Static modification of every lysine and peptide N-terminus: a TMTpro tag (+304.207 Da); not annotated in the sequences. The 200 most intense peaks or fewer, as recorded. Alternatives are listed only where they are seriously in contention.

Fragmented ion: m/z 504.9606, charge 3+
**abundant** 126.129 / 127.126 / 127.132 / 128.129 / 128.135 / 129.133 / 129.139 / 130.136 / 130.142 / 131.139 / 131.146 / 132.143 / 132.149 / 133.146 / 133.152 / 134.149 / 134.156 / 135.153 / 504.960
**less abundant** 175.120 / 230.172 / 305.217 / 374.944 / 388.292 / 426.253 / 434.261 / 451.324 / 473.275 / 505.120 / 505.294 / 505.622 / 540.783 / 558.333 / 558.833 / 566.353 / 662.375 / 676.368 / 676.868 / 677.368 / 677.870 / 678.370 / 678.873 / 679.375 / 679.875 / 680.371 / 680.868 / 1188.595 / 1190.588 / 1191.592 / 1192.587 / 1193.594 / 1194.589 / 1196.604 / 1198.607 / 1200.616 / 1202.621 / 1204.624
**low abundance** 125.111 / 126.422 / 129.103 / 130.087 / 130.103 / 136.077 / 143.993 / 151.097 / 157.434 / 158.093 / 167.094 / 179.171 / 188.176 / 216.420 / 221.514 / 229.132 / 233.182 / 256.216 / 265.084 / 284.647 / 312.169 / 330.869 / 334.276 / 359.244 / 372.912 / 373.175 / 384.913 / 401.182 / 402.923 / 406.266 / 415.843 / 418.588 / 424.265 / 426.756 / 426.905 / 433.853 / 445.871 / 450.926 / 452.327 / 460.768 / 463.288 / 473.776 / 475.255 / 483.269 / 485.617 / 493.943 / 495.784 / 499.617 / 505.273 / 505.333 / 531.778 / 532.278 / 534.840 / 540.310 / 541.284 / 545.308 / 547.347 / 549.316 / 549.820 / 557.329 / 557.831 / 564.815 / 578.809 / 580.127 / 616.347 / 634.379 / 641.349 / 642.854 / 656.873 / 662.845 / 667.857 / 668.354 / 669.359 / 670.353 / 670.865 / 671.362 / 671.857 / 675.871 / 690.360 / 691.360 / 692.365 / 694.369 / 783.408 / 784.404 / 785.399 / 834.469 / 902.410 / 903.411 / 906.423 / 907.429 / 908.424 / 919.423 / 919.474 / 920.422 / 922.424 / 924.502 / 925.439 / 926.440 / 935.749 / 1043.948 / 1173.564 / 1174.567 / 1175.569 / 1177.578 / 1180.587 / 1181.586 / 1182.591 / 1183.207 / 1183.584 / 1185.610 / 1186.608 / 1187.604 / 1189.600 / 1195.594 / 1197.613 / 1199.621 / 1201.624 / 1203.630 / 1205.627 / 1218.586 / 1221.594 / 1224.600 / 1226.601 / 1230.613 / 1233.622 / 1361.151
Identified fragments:
- y1, 451.32
- y2, 566.35
- y4++, 426.25
- y6++, 540.31
- b1, 434.26
- b2, 547.35
- b3, 662.38
- b6++, 531.78
- y4-NH3, 834.47
- y5-NH3++, 475.26
- a1, 406.27
- a3, 634.38
- parent+++, 504.96
- cleaved tag, 305.22
- reporter ion, 126.13
- reporter ion, 127.13
- reporter ion, 127.13
- reporter ion, 128.13
- reporter ion, 128.14
- reporter ion, 129.13
- reporter ion, 129.14
- reporter ion, 130.14
- reporter ion, 130.14
- reporter ion, 131.14
- reporter ion, 131.15
- reporter ion, 132.14
- reporter ion, 132.15
- reporter ion, 133.15
- reporter ion, 133.15
- reporter ion, 134.15
- reporter ion, 134.16
- reporter ion, 135.15
- y4++ 13C, 426.76
- y1 13C, 452.33
- parent+++ 13C, 505.29
- b6++ 13C, 532.28
Putative IDs:
* ELDREDK, strong, 90%
Modifications: only the fixed ones
Calculated monoisotopic mass: 1511.8441 Da
Share of listed intensity explained: 61%
From protein: Zinc finger and BTB domain-containing protein 18 (Zbtb18, Q9WUK6)
Species: Mus musculus
Precursor neutral mass: 1511.860 Da
Order not fixed by the main ion series: R4-E5

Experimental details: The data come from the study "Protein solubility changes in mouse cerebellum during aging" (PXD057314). Material from Mus musculus was analysed. The sample: run type: fraction series; material: cerebellum; fraction: 42. Enzyme: trypsin. Instrument = Orbitrap Exploris 480; fragmentation = HCD.